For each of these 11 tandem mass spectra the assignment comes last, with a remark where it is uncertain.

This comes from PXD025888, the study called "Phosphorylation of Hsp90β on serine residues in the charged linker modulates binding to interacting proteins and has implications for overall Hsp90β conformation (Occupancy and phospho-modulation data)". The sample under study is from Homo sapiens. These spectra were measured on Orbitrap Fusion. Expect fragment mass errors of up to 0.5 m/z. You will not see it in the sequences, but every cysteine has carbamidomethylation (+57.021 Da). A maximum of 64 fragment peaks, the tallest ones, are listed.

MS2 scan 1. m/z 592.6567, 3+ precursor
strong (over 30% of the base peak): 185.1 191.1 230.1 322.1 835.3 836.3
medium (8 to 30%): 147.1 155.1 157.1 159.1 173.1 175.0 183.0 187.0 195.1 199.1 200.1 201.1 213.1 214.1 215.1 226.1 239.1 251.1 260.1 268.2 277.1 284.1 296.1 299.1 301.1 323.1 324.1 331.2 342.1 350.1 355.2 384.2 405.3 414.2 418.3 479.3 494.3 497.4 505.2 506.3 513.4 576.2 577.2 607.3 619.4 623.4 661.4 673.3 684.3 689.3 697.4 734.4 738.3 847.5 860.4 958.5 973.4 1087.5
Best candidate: TQAIVCQQLDLTHLK[Label:13C(6)15N(2)] (confident, 99%)
Protein's organism: Homo sapiens
What each peak is: [(155.1, "y1+"), (230.1, "b2+"), (251.1, "y2-NH3+"), (268.2, "y2+"), (284.1, "b3-NH3+"), (301.1, "b3+"), (405.3, "y3+"), (414.2, "b4+"), (506.3, "y4+"), (513.4, "b5+"), (619.4, "y5+"), (673.3, "b6+"), (734.4, "y6+"), (738.3, "y12++"), (847.5, "y7+"), (958.5, "y8-NH3+")]

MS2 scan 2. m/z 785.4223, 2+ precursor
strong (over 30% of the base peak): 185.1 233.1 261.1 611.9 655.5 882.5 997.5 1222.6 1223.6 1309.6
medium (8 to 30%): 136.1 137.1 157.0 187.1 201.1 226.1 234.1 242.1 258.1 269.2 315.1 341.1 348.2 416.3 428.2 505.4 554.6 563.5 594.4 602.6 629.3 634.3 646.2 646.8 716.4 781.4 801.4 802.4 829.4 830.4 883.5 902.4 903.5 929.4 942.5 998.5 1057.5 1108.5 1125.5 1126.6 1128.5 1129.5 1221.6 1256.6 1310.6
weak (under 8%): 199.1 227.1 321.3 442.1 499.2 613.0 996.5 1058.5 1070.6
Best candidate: FLSPQDTFEALK[Label:13C(6)15N(2)]R[Label:13C(6)15N(4)] (confident, 99%)
Protein's organism: Homo sapiens
What each peak is: [(185.1, "y1+"), (233.1, "a2+"), (261.1, "b2+"), (321.3, "y2+"), (348.2, "b3+"), (416.3, "y3-H2O+"), (442.1, "y7++"), (499.2, "y8++"), (505.4, "y4+"), (563.5, "y9++"), (611.9, "y10++"), (634.3, "y5+"), (655.5, "y11++"), (781.4, "y6+"), (882.5, "y7+"), (883.5, "y7+ isotope"), (997.5, "y8+"), (998.5, "y8+ isotope"), (1108.5, "y9-NH3+ or a10+"), (1125.5, "y9+"), (1126.6, "y9+ isotope"), (1222.6, "y10+"), (1223.6, "y10+ isotope"), (1309.6, "y11+"), (1310.6, "y11+ isotope")]

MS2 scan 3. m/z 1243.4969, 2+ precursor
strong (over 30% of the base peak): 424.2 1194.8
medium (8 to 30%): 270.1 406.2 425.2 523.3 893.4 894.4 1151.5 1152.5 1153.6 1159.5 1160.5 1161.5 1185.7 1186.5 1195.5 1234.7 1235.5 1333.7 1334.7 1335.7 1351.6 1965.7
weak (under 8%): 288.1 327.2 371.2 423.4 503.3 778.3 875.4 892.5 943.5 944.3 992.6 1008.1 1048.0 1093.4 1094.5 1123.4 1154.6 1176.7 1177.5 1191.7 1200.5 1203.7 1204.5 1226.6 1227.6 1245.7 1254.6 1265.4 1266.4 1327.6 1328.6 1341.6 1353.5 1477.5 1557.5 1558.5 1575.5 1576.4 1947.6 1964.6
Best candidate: unknown

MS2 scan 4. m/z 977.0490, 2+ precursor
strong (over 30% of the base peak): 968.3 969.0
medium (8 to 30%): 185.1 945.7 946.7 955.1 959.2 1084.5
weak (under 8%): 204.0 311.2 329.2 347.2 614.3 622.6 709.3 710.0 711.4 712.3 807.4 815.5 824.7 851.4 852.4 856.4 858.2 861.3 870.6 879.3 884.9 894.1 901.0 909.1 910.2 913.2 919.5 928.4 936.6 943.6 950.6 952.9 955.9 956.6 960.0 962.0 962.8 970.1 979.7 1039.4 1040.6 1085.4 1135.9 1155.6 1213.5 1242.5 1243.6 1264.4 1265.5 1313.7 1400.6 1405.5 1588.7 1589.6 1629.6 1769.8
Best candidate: K[Label:13C(6)15N(2)]PLTSSSAAPQR[Label:13C(6)15N(4)]PISTQR[Label:13C(6)15N(4)] (confident, 99%)
Protein's organism: Homo sapiens
What each peak is: [(185.1, "y1+"), (329.2, "b3-H2O+"), (347.2, "b3+"), (614.3, "y5+"), (709.3, "b7+"), (710.0, "y13++"), (711.4, "y6+"), (712.3, "y6+ isotope"), (851.4, "b9+"), (852.4, "b9+ isotope"), (909.1, "y17++"), (968.3, "parent-H2O++"), (969.0, "parent-NH3++"), (1084.5, "y9-H2O+"), (1085.4, "y9-H2O+ isotope"), (1155.6, "y10-H2O+"), (1242.5, "b12+"), (1313.7, "y12-H2O+")]

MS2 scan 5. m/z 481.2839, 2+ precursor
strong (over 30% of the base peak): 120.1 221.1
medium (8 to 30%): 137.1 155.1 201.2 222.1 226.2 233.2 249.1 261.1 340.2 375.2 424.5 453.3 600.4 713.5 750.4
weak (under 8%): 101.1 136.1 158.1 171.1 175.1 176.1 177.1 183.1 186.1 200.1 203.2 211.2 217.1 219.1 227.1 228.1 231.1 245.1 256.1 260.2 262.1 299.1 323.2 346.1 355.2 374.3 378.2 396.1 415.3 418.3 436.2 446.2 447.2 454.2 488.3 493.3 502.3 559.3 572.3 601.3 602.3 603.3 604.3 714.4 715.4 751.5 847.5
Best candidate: TFIFLNAK[Label:13C(6)15N(2)] (confident, 99%)
Protein's organism: Homo sapiens
What each peak is: [(120.1, "imm F"), (137.1, "y1-H2O+"), (155.1, "y1+"), (221.1, "a2+"), (226.2, "y2+"), (231.1, "b2-H2O+"), (249.1, "b2+"), (323.2, "y3-NH3+"), (340.2, "y3+"), (436.2, "y4-NH3+"), (453.3, "y4+"), (454.2, "y4+ isotope"), (600.4, "y5+"), (601.3, "y5+ isotope"), (713.5, "y6+"), (714.4, "y6+ isotope")]

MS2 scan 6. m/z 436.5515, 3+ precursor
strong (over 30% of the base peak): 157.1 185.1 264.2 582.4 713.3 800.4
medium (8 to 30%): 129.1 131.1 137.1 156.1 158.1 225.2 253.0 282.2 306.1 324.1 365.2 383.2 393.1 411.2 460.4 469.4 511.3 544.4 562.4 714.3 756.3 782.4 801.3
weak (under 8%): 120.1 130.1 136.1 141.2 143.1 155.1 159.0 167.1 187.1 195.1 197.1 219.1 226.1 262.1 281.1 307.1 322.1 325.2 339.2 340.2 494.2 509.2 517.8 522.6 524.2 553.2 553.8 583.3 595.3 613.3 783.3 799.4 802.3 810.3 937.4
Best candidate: ALADHSMAQTPR[Label:13C(6)15N(4)] (confident, 99%)
Protein's organism: Homo sapiens
What each peak is: [(157.1, "a2+"), (185.1, "y1+ or b2+"), (264.2, "y2-H2O+"), (282.2, "y2+"), (365.2, "y3-H2O+"), (383.2, "y3+"), (460.4, "y8-H2O++"), (469.4, "y8++"), (494.2, "y4-NH3+"), (511.3, "y4+"), (562.4, "y10++ or b11++"), (582.4, "y5+"), (583.3, "y5+ isotope"), (595.3, "b6+"), (713.3, "y6+"), (714.3, "y6+ isotope"), (782.4, "y7-H2O+"), (800.4, "y7+"), (801.3, "y7+ isotope"), (937.4, "y8+")]

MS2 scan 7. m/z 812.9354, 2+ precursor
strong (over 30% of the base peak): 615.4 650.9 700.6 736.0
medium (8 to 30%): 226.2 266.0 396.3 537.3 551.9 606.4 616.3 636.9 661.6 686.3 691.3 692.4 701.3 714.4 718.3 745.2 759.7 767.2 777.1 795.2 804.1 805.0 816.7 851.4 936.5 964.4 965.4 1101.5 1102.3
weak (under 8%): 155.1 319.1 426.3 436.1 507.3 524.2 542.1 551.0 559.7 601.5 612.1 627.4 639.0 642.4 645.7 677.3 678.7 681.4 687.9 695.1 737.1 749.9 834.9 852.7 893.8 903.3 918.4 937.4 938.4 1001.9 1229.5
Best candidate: R[Label:13C(6)15N(4)]GSNTTSHLHQAVAK[Label:13C(6)15N(2)] (confident, 99%)
Protein's organism: Homo sapiens
What each peak is: [(155.1, "y1+"), (226.2, "y2+"), (396.3, "y4+"), (507.3, "y5-NH3+"), (524.2, "y5+"), (615.4, "b11++"), (627.4, "b6+"), (650.9, "b12++"), (661.6, "y6+"), (686.3, "a7+"), (700.6, "b13++"), (701.3, "y13++"), (714.4, "b7+"), (736.0, "b14++"), (804.1, "parent-H2O++"), (851.4, "b8+"), (936.5, "a9+"), (964.4, "b9+"), (1101.5, "b10+"), (1102.3, "b10+ isotope"), (1229.5, "b11+")]

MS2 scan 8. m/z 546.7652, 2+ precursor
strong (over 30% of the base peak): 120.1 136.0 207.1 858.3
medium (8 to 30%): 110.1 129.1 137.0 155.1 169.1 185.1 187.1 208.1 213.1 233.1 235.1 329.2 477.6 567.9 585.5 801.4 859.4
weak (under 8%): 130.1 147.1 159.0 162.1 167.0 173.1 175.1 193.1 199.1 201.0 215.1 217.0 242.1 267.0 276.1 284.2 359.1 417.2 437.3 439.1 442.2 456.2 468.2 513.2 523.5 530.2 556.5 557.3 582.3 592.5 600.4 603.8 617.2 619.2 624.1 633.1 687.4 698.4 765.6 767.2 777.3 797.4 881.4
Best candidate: SFGGGMNLSSK[Label:13C(6)15N(2)] (confident, 99%)
Protein's organism: Homo sapiens
What each peak is: [(120.1, "imm F"), (155.1, "y1+"), (207.1, "a2+"), (217.0, "b2-H2O+"), (235.1, "b2+"), (242.1, "y2+"), (329.2, "y3+"), (442.2, "y4+"), (633.1, "b7-H2O+"), (687.4, "y6+"), (801.4, "y8+"), (858.3, "y9+"), (859.4, "y9+ isotope")]

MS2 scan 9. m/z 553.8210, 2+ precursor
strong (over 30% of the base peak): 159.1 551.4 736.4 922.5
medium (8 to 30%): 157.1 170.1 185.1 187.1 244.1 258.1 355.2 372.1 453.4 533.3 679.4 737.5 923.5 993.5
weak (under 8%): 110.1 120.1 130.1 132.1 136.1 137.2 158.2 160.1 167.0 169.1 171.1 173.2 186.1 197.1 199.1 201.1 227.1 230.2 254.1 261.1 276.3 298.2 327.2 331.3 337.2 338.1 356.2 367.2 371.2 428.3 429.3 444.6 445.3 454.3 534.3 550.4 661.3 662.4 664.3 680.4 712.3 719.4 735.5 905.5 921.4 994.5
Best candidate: LAWGQPVGLR[Label:13C(6)15N(4)] (confident, 99%)
Protein's organism: Homo sapiens
What each peak is: [(157.1, "a2+"), (159.1, "imm W"), (185.1, "y1+ or b2+"), (276.3, "y5++"), (298.2, "y2+"), (337.2, "y3-H2O+"), (355.2, "y3+"), (356.2, "y3+ isotope"), (371.2, "b3+"), (428.3, "b4+"), (454.3, "y4+"), (533.3, "y5-H2O+"), (551.4, "y5+"), (662.4, "y6-NH3+"), (679.4, "y6+"), (680.4, "y6+ isotope"), (719.4, "y7-NH3+"), (735.5, "b7-NH3+"), (736.4, "y7+"), (737.5, "y7+ isotope"), (922.5, "y8+"), (923.5, "y8+ isotope"), (993.5, "y9+"), (994.5, "y9+ isotope")]

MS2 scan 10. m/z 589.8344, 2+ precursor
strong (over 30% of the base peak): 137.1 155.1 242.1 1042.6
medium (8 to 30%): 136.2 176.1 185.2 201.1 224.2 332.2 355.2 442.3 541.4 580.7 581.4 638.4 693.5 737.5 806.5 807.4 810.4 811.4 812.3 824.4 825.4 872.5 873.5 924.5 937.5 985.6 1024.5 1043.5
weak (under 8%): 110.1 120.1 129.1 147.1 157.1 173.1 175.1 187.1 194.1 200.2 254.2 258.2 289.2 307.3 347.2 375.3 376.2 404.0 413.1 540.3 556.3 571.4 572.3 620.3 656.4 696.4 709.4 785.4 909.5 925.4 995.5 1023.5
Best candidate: K[Label:13C(6)15N(2)]GLSEDVSISK[Label:13C(6)15N(2)] (confident, 99%)
Protein's organism: Homo sapiens
What each peak is: [(137.1, "y1-H2O+"), (155.1, "y1+"), (176.1, "b2-H2O+"), (194.1, "b2+"), (224.2, "y2-H2O+"), (242.1, "y2+"), (289.2, "b3-H2O+"), (307.3, "b3+"), (355.2, "y3+"), (442.3, "y4+"), (541.4, "y5+"), (580.7, "parent-H2O++"), (620.3, "b6-H2O+"), (638.4, "b6+"), (656.4, "y6+"), (709.4, "a7+"), (737.5, "b7+"), (785.4, "y7+"), (806.5, "b8-H2O+"), (824.4, "b8+"), (825.4, "b8+ isotope"), (872.5, "y8+"), (873.5, "y8+ isotope"), (909.5, "a9+"), (937.5, "b9+"), (985.6, "y9+"), (1024.5, "b10+"), (1042.6, "y10+"), (1043.5, "y10+ isotope")]

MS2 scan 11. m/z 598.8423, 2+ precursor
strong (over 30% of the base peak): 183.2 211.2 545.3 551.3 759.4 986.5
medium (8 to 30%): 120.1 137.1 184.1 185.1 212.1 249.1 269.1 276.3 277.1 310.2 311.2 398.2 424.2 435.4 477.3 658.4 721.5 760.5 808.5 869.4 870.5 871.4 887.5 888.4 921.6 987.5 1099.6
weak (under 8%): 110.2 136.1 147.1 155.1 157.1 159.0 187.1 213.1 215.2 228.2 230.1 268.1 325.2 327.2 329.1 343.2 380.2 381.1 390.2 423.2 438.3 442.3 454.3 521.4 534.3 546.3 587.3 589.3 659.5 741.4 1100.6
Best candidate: PLVQTIFEGGK[Label:13C(6)15N(2)] (confident, 99%)
Protein's organism: Homo sapiens
What each peak is: [(120.1, "imm F"), (137.1, "y1-H2O+"), (155.1, "y1+"), (183.2, "a2+"), (211.2, "b2+"), (212.1, "y2+"), (269.1, "y3+"), (310.2, "b3+"), (398.2, "y4+"), (435.4, "y8-H2O++"), (438.3, "b4+"), (521.4, "b5-H2O+"), (545.3, "y5+"), (546.3, "y5+ isotope"), (658.4, "y6+"), (659.5, "y6+ isotope"), (741.4, "y7-H2O+"), (759.4, "y7+"), (760.5, "y7+ isotope"), (869.4, "y8-H2O+"), (870.5, "y8-NH3+"), (871.4, "y8-NH3+ isotope"), (887.5, "y8+"), (888.4, "y8+ isotope"), (986.5, "y9+"), (987.5, "y9+ isotope"), (1099.6, "y10+"), (1100.6, "y10+ isotope")]